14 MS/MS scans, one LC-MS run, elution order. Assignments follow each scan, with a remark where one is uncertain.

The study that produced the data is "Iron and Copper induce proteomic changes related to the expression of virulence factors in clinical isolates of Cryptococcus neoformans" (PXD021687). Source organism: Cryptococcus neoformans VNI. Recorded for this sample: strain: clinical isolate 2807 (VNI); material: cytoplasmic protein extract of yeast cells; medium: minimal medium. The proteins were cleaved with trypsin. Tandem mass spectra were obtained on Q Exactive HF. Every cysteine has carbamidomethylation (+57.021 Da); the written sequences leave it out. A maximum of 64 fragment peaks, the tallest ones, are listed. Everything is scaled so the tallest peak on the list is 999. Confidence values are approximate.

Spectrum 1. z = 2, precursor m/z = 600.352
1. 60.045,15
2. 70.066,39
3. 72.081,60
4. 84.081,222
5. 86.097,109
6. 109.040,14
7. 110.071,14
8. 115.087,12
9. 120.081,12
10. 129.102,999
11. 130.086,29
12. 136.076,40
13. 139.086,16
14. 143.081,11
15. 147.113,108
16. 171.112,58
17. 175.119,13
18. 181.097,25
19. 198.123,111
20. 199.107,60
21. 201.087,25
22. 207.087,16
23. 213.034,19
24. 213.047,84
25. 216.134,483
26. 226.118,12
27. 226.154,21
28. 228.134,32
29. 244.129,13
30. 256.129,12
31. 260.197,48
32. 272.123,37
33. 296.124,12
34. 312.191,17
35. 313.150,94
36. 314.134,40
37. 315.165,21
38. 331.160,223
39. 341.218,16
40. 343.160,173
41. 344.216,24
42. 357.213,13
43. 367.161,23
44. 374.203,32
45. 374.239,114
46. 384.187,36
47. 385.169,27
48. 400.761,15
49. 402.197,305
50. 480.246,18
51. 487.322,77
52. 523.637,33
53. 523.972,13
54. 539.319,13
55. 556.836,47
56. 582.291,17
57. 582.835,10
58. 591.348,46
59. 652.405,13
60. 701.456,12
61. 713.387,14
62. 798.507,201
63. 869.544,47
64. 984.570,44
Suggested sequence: SKDAPTIINLK
Confidence in the match: 99%
Matched intensity: 82%
Species: Cryptococcus neoformans
Interpreted peaks:
a1+ 60.045
imm(P) 70.066
imm(K-NH3) 84.081
imm(L/I) 86.097
y1-H2O+ 129.102
y1-NH3+ 130.086
y1+ 147.113
b2-H2O+ 198.123
b2-NH3+ 199.107
b2+ 216.134
internal-IN 228.134
internal-KD 244.129
y2+ 260.197
internal-PTI 312.191
b3-H2O+ 313.150
b3-NH3+ 314.134
internal-KDA 315.165
b3+ 331.160
internal-IIN 341.218
y3-NH3+ 357.213
a4+ 374.203
y3+ 374.239
b4-H2O+ 384.187
b4-NH3+ 385.169
b4+ 402.197
y4+ 487.322
internal-PTIIN 539.319
y10++ 556.836
b6-H2O+ 582.291
p-H2O++ 591.348
internal-PTIINL 652.405
y6+ 701.456
b7+ 713.387
y7+ 798.507
y8+ 869.544
y9+ 984.570

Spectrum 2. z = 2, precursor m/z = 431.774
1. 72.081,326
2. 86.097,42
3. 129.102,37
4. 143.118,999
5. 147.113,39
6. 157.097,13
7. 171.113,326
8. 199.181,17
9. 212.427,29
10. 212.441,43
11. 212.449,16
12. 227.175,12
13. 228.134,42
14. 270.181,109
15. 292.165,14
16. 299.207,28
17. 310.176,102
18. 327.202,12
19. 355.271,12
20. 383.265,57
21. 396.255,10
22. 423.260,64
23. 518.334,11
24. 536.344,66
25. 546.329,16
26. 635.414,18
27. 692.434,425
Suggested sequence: AVGVIIYK
Confidence in the match: 99%
Matched intensity: 96%
Species: Cryptococcus neoformans
Interpreted peaks:
imm(V) 72.081
imm(L/I) 86.097
y1-H2O+ 129.102
a2+ 143.118
y1+ 147.113
internal-VG 157.097
b2+ 171.113
internal-II-CO 199.181
internal-II 227.175
b3+ 228.134
internal-GVI 270.181
y2-H2O+ 292.165
a4+ 299.207
y2+ 310.176
b4+ 327.202
internal-GVII 383.265
y7++ 396.255
y3+ 423.260
y4-H2O+ 518.334
y4+ 536.344
y5+ 635.414
y6+ 692.434

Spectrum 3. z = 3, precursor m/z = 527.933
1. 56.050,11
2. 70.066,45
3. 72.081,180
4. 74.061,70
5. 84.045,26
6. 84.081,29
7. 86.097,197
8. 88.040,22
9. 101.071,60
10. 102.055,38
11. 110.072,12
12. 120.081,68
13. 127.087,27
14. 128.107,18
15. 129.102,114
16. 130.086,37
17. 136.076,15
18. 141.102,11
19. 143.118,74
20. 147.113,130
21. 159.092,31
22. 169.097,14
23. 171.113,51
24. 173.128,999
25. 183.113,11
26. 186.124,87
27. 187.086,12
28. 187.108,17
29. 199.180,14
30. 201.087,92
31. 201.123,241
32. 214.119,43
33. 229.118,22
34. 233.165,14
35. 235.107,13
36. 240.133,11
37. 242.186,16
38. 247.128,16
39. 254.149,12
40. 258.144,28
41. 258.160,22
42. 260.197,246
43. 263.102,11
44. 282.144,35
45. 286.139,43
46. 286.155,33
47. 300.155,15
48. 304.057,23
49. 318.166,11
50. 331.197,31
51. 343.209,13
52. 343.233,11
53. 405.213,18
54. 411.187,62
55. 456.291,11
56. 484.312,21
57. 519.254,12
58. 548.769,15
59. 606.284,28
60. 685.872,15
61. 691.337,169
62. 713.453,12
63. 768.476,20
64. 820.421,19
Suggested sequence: TVGLDFEGMKEDIK
Confidence in the match: 99%
Matched intensity: 76%
Species: Cryptococcus neoformans
Interpreted peaks:
imm(V) 72.081
y1++ 74.061
imm(E-H2O) 84.045
imm(K-NH3) 84.081
imm(L/I) 86.097
imm(D) 88.040
imm(E) 102.055
imm(F) 120.081
y1-H2O+ 129.102
y1-NH3+ 130.086
internal-GL-CO 143.118
y1+ 147.113
internal-GL 171.113
a2+ 173.128
b2-H2O+ 183.113
b2+ 201.123
internal-LD 229.118
internal-DF-CO 235.107
b3-H2O+ 240.133
y2-H2O+ 242.186
b3+ 258.144
y2+ 260.197
internal-DF 263.102
internal-GLD 286.139
y9++ 548.769
y10++ 606.284
y12++ 691.337
y7+ 820.421

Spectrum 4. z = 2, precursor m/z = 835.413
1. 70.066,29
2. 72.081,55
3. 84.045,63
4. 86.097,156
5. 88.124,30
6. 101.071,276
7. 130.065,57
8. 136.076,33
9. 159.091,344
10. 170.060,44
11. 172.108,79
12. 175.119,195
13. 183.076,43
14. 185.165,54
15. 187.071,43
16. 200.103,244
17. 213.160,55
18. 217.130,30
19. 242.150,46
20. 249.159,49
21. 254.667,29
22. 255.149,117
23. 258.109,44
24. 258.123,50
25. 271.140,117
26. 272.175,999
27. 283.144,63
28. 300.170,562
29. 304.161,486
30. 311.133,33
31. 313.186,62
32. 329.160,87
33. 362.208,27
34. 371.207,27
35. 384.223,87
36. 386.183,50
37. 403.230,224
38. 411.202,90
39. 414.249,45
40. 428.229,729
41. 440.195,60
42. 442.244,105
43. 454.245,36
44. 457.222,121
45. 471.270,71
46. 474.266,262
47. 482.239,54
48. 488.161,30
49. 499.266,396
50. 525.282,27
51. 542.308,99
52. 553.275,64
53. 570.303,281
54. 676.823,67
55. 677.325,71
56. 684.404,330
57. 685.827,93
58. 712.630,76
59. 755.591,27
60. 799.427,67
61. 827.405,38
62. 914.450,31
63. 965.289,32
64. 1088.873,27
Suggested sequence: WIQAAGEDDPIAVER
Confidence in the match: 99%
Matched intensity: 82%
Species: Cryptococcus neoformans
Interpreted peaks:
imm(P) 70.066
imm(V) 72.081
imm(E-H2O) 84.045
imm(L/I) 86.097
imm(Q) 101.071
imm(W) 159.091
internal-QA-CO 172.108
y1+ 175.119
internal-GE 187.071
internal-QA 200.103
internal-IQ 242.150
internal-AGE 258.109
internal-QAA 271.140
a2+ 272.175
b2+ 300.170
y2+ 304.161
internal-IQA 313.186
internal-IQAA 384.223
y3+ 403.230
b3-NH3+ 411.202
b3+ 428.229
a4+ 471.270
y4+ 474.266
b4-NH3+ 482.239
b4+ 499.266
a5+ 542.308
b5-NH3+ 553.275
b5+ 570.303
y13-H2O++ 676.823
y13-H2O++ iso1 677.325
y6+ 684.404
y13++ 685.827
y7+ 799.427
y8+ 914.450

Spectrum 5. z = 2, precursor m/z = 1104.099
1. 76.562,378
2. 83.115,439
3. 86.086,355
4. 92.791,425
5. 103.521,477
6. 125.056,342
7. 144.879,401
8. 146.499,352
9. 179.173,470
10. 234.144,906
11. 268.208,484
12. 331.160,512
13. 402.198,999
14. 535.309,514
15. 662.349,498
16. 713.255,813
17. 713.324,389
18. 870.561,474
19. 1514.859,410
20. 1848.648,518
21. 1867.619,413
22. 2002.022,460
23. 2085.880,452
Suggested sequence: STAAAFLEGKPNITLASSTISK
Confidence in the match: 60%
Interpreted peaks:
y2+ 234.144
b4+ 331.160
b5+ 402.198
y5+ 535.309
b7+ 662.349

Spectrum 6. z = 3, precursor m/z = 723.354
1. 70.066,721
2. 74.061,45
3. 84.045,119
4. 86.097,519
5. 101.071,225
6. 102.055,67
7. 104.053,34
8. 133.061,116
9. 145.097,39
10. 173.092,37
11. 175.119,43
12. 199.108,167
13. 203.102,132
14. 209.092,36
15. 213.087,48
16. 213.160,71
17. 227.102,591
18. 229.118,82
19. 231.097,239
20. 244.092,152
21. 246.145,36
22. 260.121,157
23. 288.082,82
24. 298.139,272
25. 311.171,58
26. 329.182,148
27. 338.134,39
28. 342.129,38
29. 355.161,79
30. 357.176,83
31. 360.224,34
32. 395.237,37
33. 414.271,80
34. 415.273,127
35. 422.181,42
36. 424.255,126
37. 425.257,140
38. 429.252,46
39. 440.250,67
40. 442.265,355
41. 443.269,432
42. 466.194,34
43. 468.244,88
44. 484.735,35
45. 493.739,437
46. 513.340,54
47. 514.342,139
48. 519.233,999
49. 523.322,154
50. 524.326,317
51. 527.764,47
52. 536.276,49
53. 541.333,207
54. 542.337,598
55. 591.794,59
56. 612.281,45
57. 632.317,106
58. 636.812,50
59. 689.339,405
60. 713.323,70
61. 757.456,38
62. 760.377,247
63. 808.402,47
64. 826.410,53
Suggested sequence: TEMLHTILDQPEAGLPCSR
Confidence in the match: 99%
Matched intensity: 63%
Species: Cryptococcus neoformans
Interpreted peaks:
imm(P) 70.066
a1+ 74.061
imm(E-H2O) 84.045
imm(L/I) 86.097
imm(Q) 101.071
imm(E) 102.055
imm(M) 104.053
y1+ 175.119
internal-PE-CO 199.108
a2+ 203.102
internal-PE-H2O 209.092
b2-H2O+ 213.087
internal-PE 227.102
internal-LD 229.118
b2+ 231.097
internal-DQ 244.092
y4++ 260.121
internal-PEA 298.139
internal-QPE 355.161
internal-LDQ 357.176
y3+ 422.181
internal-PEAGL 468.244
y9-H2O++ 484.735
y9++ 493.739
y4+ 519.233
b9++ 527.764
b10++ 591.794
b5+ 612.281
y5+ 632.317
y6+ 689.339
b6+ 713.323
y7+ 760.377
b7-H2O+ 808.402
b7+ 826.410

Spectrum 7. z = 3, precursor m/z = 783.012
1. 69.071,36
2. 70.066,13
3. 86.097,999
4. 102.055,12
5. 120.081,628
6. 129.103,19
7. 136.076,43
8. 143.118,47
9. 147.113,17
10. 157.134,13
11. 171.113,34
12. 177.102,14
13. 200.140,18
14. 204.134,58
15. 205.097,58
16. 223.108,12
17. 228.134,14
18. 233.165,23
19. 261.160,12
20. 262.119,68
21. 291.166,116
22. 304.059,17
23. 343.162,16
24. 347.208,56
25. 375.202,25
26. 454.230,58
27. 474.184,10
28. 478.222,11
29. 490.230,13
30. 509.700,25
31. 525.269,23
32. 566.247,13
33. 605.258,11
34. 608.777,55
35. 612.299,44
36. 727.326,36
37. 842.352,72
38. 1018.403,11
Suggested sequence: LGSSDEDGGEAIFGGIDDSAYSGK
Confidence in the match: 99%
Matched intensity: 91%
Species: Cryptococcus neoformans
Interpreted peaks:
imm(L/I) 86.097
imm(E) 102.055
imm(F) 120.081
y1-H2O+ 129.103
imm(Y) 136.076
a2+ 143.118
y1+ 147.113
b2+ 171.113
internal-FG-CO 177.102
y2+ 204.134
internal-FG 205.097
internal-GGI 228.134
internal-IF-CO 233.165
internal-IF 261.160
internal-FGG 262.119
y3+ 291.166
internal-GGID 343.162
internal-IFGG 375.202
y4+ 454.230
y9++ 478.222
y5+ 525.269
y12++ 608.777
y6+ 612.299
y7+ 727.326
y8+ 842.352
b11+ 1018.403

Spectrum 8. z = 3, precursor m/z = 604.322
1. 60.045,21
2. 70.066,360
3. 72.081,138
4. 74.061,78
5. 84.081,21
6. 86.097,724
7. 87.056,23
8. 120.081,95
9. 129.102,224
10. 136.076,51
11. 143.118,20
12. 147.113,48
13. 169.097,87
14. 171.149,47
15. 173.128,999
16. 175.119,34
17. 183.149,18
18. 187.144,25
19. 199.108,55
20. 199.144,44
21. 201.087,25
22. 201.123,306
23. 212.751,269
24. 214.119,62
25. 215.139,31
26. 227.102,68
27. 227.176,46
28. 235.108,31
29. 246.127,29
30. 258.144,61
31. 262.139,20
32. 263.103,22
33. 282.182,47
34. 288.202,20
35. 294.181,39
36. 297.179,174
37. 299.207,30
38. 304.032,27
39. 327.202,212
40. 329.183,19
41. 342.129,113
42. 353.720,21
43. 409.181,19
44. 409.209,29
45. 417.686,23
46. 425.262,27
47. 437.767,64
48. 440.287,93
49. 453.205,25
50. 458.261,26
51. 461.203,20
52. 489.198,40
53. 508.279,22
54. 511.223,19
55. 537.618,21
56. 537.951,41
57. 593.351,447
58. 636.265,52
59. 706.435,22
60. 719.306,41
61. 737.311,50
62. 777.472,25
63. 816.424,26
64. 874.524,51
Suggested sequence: SLPEDFFTPALPAHLR
Confidence in the match: 99%
Matched intensity: 68%
Species: Cryptococcus neoformans
Interpreted peaks:
a1+ 60.045
imm(P) 70.066
imm(T) 74.061
imm(L/I) 86.097
imm(F) 120.081
internal-PA 169.097
a2+ 173.128
y1+ 175.119
internal-TP 199.108
b2+ 201.123
internal-PE 227.102
internal-DF-CO 235.108
internal-DF 263.103
internal-PAL 282.182
y2+ 288.202
y5++ 297.179
internal-PED 342.129
y6++ 353.720
b4-H2O+ 409.209
y3+ 425.262
y8++ 437.767
internal-PEDF 489.198
y14+++ 537.618
y5+ 593.351
internal-PEDFF 636.265
y6+ 706.435
internal-PEDFFT 737.311
y7+ 777.472
y8+ 874.524

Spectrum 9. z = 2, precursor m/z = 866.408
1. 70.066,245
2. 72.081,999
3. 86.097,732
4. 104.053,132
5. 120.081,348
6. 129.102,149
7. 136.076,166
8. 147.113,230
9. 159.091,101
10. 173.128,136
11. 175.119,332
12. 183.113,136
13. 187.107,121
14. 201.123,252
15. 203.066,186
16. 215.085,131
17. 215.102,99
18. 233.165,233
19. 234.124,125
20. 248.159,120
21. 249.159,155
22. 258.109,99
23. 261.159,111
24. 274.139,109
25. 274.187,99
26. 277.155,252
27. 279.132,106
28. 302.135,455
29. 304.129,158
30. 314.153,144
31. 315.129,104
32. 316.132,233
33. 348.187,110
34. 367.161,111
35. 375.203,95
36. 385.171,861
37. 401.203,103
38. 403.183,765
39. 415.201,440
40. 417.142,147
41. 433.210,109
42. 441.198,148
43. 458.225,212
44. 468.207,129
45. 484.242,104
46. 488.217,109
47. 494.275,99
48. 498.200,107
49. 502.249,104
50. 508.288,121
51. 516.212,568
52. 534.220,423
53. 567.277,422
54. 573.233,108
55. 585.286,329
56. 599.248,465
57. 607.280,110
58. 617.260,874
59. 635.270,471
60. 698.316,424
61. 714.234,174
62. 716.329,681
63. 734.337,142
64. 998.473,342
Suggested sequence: SDVTMTVPFMDAYVR
Confidence in the match: 99%
Matched intensity: 56%
Species: Cryptococcus neoformans
Interpreted peaks:
imm(P) 70.066
imm(V) 72.081
imm(M) 104.053
imm(F) 120.081
imm(Y) 136.076
internal-VT-CO 173.128
y1+ 175.119
internal-VT-H2O 183.113
internal-DV-CO 187.107
internal-VT 201.123
b2+ 203.066
internal-DV 215.102
a3+ 274.139
y2+ 274.187
b3+ 302.135
b4-H2O+ 385.171
b4+ 403.183
internal-VTMT 433.210
y4+ 508.288
b5-H2O+ 516.212
b5+ 534.220
b6-H2O+ 617.260
b6+ 635.270
b7-H2O+ 716.329
b7+ 734.337
y8+ 998.473

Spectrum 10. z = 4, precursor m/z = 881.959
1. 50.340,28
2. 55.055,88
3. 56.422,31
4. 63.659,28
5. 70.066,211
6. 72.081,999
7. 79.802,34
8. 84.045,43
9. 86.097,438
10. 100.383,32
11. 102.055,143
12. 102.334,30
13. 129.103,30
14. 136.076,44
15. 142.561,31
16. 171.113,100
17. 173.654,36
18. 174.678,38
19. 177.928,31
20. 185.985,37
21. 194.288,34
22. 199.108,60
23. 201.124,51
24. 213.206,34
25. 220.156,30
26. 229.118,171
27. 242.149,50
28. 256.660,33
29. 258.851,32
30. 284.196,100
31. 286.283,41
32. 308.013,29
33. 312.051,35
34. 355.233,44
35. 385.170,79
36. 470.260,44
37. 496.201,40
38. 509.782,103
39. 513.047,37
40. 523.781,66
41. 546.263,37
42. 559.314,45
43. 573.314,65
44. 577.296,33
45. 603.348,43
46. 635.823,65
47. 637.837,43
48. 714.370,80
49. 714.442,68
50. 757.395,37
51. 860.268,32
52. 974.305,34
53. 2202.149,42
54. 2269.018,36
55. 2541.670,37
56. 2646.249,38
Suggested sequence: LGLADKYEGVVEPTGELQLIEPLGDDEPRPFK
Confidence in the match: 90%
Matched intensity: 66%
Species: Cryptococcus neoformans
Interpreted peaks:
imm(P) 70.066
imm(V) 72.081
imm(E-H2O) 84.045
imm(L/I) 86.097
imm(E) 102.055
y1-H2O+ 129.103
imm(Y) 136.076
b2+ 171.113
internal-PT 199.108
internal-VE-CO 201.124
internal-VE 229.118
internal-LQ 242.149
b3+ 284.196
b4+ 355.233
internal-EPTG 385.170
b5+ 470.260
b10++ 523.781
b11++ 573.314
y11++ 635.823
b12++ 637.837

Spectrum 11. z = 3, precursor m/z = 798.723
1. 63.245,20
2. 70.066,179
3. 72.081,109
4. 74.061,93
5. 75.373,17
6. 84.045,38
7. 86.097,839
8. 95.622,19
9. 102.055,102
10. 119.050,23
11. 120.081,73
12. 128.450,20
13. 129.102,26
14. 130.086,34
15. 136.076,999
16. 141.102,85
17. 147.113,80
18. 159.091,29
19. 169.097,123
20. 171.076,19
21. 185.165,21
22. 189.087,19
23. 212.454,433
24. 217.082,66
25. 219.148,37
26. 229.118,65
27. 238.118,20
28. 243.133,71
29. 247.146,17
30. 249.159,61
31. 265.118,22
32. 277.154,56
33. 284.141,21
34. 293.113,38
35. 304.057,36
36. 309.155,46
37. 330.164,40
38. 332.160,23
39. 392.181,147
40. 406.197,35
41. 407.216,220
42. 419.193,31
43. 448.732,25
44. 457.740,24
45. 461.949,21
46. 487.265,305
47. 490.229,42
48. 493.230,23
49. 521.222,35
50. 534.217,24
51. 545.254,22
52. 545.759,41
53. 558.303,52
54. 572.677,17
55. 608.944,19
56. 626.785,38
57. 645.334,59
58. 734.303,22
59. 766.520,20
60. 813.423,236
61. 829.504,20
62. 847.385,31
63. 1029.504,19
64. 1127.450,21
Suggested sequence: APYSADEILEYLDTPASAPGWK
Confidence in the match: 99%
Matched intensity: 79%
Species: Cryptococcus neoformans
Interpreted peaks:
imm(P) 70.066
y1++ 74.061
imm(E-H2O) 84.045
imm(L/I) 86.097
imm(E) 102.055
y1-H2O+ 129.102
y1-NH3+ 130.086
imm(Y) 136.076
a2+ 141.102
y1+ 147.113
imm(W) 159.091
b2+ 169.097
internal-DT-CO 189.087
internal-DT 217.082
internal-LD 229.118
internal-EI 243.133
internal-YL-CO 249.159
internal-EY-CO 265.118
internal-YL 277.154
internal-EY 293.113
internal-LDT 330.164
b3+ 332.160
internal-YLD 392.181
internal-LEY 406.197
y8++ 407.216
b4+ 419.193
y9-H2O++ 448.732
y9++ 457.740
y4+ 487.265
b5+ 490.229
internal-YLDT 493.230
internal-EYLD 521.222
internal-PYSAD 534.217
y5+ 558.303
y6+ 645.334
b7+ 734.303
y8+ 813.423
b8+ 847.385
y10+ 1029.504

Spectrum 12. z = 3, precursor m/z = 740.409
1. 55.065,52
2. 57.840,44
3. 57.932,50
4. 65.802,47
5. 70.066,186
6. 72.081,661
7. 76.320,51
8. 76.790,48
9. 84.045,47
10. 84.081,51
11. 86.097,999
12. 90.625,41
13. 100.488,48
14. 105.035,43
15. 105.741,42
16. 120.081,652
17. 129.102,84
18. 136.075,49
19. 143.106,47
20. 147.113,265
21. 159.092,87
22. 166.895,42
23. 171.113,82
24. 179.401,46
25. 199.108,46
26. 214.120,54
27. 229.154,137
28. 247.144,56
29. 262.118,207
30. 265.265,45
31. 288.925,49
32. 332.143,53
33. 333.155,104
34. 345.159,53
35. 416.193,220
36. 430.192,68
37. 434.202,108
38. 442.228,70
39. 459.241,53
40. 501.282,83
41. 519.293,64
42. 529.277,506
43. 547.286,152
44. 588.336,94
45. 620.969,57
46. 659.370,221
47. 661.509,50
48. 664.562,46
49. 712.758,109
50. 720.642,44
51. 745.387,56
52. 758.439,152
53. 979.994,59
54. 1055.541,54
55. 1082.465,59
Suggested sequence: GGFATIPTTAAFVGGIVAQEAIK
Confidence in the match: 90%
Matched intensity: 75%
Species: Cryptococcus neoformans
Interpreted peaks:
imm(P) 70.066
imm(V) 72.081
imm(E-H2O) 84.045
imm(K-NH3) 84.081
imm(L/I) 86.097
imm(F) 120.081
y1-H2O+ 129.102
y1+ 147.113
internal-GI 171.113
internal-PT 199.108
internal-VGG 214.120
internal-FV 247.144
b3+ 262.118
b4+ 333.155
b5-H2O+ 416.193
b5+ 434.202
internal-QEAI 442.228
a6+ 519.293
b6-H2O+ 529.277
b6+ 547.286
y5+ 588.336
y6+ 659.370
b8+ 745.387
y7+ 758.439

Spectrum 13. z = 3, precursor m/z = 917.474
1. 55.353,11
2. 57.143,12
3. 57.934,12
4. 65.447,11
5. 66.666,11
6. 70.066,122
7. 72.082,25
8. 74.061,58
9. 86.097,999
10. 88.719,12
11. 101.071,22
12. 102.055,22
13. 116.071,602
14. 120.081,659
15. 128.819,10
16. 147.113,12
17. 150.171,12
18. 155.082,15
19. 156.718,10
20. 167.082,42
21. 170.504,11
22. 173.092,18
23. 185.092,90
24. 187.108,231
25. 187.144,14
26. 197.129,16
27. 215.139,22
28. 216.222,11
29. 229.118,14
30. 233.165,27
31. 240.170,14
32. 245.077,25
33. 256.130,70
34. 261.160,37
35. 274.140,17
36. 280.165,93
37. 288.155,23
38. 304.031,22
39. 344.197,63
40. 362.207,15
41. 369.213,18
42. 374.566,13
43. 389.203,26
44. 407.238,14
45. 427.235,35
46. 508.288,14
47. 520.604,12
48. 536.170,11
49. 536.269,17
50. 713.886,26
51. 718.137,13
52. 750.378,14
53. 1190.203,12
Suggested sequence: VIGHTVTSPEHTMQLLDELFLTTAP
Confidence in the match: 90%
Matched intensity: 88%
Species: Cryptococcus neoformans
Interpreted peaks:
imm(P) 70.066
imm(V) 72.082
imm(T) 74.061
imm(L/I) 86.097
imm(Q) 101.071
imm(E) 102.055
y1+ 116.071
imm(F) 120.081
internal-TA-H2O 155.082
internal-SP-H2O 167.082
internal-TA 173.092
internal-SP 185.092
y2+ 187.108
internal-LT-CO 187.144
internal-LT-H2O 197.129
internal-LT 215.139
internal-LD 229.118
internal-LF-CO 233.165
internal-DE 245.077
internal-TTA-H2O 256.130
internal-LF 261.160
internal-TTA 274.140
y3+ 288.155
internal-FLT-H2O 344.197
internal-FLT 362.207
y4+ 389.203
b4+ 407.238
b5+ 508.288

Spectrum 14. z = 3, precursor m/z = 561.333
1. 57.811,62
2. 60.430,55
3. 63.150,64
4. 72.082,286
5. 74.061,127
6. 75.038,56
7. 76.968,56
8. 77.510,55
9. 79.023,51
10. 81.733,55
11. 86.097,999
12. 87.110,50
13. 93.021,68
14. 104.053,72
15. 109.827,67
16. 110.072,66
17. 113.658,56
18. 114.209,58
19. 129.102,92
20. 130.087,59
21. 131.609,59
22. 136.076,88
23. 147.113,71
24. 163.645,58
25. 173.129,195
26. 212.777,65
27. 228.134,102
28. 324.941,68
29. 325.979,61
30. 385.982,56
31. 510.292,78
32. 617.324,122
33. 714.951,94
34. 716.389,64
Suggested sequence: LNLNAILLTVDAAVGGK
Confidence in the match: 90%
Matched intensity: 53%
Species: Cryptococcus neoformans
Interpreted peaks:
imm(V) 72.082
y1++ 74.061
imm(L/I) 86.097
y1-H2O+ 129.102
y1-NH3+ 130.087
y1+ 147.113
b2+ 228.134
y7+ 617.324
y8+ 716.389